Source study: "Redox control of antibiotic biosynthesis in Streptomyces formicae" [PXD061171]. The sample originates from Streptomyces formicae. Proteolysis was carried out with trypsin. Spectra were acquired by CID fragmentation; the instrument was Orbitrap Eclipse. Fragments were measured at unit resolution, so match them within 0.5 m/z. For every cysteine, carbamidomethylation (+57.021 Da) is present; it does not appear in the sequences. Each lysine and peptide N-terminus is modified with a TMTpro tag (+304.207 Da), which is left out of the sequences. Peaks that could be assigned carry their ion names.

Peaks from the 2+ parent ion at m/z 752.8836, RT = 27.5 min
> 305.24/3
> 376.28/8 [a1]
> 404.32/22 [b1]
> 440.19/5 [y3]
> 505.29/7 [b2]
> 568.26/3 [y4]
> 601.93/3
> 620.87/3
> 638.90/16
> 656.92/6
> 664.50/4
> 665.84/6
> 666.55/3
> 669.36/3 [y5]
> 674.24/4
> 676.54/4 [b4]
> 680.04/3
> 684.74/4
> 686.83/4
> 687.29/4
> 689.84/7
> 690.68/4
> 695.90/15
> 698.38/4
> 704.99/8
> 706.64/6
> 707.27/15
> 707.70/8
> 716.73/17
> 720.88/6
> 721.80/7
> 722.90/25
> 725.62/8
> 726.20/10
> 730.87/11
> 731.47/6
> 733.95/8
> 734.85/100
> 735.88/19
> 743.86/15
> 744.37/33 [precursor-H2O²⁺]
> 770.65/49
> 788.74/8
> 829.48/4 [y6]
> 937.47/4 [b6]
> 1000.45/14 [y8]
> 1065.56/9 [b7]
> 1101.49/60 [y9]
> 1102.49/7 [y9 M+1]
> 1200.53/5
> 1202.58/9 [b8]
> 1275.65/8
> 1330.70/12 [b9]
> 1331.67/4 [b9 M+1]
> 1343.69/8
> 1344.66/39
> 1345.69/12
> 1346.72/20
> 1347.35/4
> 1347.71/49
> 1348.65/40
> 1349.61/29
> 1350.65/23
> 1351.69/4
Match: VTGNCTQHQR
Certainty: firm
Modifications: only the fixed ones; Chemical formula: C54[13C]7H102N20[15N]2O20S; Calculated monoisotopic mass: 1503.7537 Da; Precursor error: -0.7 ppm; Bond coverage: 8 of 9; Protein match: Small ribosomal subunit protein bS18 (rpsR, A0A291QC60); Residues: 47-56; Species: Streptomyces formicae; Measured neutral mass: 1503.753 Da; Stretches of unproven order: G3-N4